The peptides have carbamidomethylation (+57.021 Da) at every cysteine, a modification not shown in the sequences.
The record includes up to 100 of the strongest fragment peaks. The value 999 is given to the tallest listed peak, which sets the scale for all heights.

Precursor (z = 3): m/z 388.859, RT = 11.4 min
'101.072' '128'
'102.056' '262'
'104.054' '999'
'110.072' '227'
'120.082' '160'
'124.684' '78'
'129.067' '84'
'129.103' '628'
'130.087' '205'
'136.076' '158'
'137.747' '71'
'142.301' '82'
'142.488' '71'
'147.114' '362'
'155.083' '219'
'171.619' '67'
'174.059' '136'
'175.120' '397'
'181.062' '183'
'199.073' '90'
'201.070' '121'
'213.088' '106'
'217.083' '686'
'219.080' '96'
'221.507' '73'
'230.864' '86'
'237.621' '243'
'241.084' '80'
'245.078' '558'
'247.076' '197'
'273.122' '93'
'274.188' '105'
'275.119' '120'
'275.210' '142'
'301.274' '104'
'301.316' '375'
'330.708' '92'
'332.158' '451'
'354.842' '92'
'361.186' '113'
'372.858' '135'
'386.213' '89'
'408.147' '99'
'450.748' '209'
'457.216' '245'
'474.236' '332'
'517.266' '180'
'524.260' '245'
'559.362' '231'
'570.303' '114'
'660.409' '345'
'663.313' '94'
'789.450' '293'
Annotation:
- 147.11: y1
- 275.21: y2
- 559.36: y5
- 660.41: y6
- 330.71: y6++
- 789.45: y7
- 517.27: y9++
- 247.08: b2
- 129.10: y1-H2O
- 130.09: y1-NH3
- 450.75: y8-H2O++
- 219.08: a2
- 273.12: internal-TGN
- 102.06: Imm-E
- 104.05: Imm-M
Match: MDEETGNLKK
Confidence: high, 99%
Close rivals: -
PTMs: none; Molecular formula: C47H81N13O19S; Intensity explained: 39%; Backbone bonds with an ion: 7 of 9; Species: Homo sapiens; Precursor neutral mass: 1163.555 Da; Termini: one end was not made by the enzyme

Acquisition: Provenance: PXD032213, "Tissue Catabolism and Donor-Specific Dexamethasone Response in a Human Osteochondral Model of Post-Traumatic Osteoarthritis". Source organism: Homo sapiens. Peptides were generated by digestion with trypsin. Tandem mass spectra were obtained on Q Exactive HF-X by means of HCD fragmentation.